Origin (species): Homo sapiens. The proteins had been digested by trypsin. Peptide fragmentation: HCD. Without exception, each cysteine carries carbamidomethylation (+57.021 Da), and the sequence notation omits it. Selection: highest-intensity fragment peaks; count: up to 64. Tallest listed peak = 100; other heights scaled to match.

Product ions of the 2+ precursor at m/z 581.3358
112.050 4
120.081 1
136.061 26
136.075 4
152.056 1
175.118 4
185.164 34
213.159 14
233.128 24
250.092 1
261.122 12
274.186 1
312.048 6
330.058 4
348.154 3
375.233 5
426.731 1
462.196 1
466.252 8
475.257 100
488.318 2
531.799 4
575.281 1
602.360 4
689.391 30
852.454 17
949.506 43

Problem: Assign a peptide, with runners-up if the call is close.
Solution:
1. VLPYSNITVR - 99%

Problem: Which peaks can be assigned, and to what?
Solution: 475.257: y8²⁺, 949.506: y8, 185.164: a2, 689.391: y6, 233.128: PY-CO internal, 852.454: y7, 213.159: b2, 261.122: PY internal, 466.252: y8-H2O²⁺, 375.233: y3, 175.118: y1, 531.799: y9²⁺, 602.360: y5, 136.075: immonium Y, 348.154: PYS internal, 488.318: y4, 426.731: y7²⁺, 462.196: PYSN internal, 274.186: y2, 575.281: PYSNI internal

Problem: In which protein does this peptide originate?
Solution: Msx2-interacting protein (SPEN, Q96T58), residues 1294 to 1303.

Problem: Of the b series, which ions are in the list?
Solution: b2.

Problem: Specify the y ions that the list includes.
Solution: y1, y2, y3, y4, y5, y6, y7, y8 and y9.